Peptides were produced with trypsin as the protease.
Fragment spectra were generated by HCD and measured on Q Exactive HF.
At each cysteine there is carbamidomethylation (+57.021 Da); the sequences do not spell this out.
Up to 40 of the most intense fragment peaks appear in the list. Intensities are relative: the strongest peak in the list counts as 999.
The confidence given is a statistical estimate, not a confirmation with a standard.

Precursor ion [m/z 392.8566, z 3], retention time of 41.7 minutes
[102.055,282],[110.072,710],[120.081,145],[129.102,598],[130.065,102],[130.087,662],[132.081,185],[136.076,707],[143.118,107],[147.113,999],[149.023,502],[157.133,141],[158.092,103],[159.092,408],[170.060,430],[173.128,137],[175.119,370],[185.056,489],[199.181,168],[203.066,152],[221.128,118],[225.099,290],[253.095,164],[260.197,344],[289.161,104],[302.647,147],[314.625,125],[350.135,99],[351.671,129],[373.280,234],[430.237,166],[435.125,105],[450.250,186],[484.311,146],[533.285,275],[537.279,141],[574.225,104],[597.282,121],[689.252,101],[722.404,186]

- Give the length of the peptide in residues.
  Number of residues: 10.

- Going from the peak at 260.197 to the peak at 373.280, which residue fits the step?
  Delta = 113.083; match: leucine or isoleucine (L/I) (residue mass 113.084).

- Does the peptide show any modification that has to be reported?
  None to report.

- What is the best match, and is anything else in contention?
  #1 DDSHGYELIK [99%]

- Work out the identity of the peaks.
  E immonium = 102.06, H immonium = 110.07, y1-H2O+ = 129.10, y1-NH3+ = 130.09, Y immonium = 136.08, y1+ = 147.11, a2+ = 203.07, internal SH = 225.10, y2+ = 260.20, internal GYE = 350.14, y3+ = 373.28, y7++ = 430.24, y4-H2O+ = 484.31, y6+ = 722.40

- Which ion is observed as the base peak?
  The peak at m/z 147.113 belongs to y1+, i.e. the last residue (K), charge 1+.

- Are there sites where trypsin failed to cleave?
  No site was missed.